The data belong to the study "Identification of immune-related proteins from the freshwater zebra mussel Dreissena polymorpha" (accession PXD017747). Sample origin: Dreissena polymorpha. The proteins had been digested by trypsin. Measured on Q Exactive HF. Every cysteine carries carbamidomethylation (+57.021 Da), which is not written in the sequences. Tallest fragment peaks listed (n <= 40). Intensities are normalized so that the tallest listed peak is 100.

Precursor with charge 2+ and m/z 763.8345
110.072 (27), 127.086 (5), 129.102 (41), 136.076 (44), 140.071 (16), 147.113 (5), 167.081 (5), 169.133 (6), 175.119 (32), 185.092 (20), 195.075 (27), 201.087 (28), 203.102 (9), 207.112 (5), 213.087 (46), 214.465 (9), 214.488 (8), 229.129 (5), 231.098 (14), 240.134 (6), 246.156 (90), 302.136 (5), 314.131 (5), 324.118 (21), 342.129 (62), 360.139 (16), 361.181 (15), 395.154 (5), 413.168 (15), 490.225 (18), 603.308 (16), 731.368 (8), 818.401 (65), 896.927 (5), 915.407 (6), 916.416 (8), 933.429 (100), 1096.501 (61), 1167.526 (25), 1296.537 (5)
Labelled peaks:
y1 175.119
y2 246.156
y3 361.181
y4 490.225
y5 603.308
y6 731.368
y7 818.401
y8 933.429
y9 1096.501
y10 1167.526
b2 231.098
b3 360.139
y2-NH3 229.129
y8-H2O 915.407
b2-H2O 213.087
b3-H2O 342.129
b4-H2O 413.168
a2 203.102
int. EA 201.087
int. TEA 302.136
imm Y 136.076
Assignment: ETEAYN[Deamidated]SQIEDAR
Estimated probability: 0.99
Chemical formula: C62H95N17O28 | Calculated mass: 1525.6532 Da | Matched intensity: 75% | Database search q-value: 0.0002 | Order not shown by the fragments: E1-T2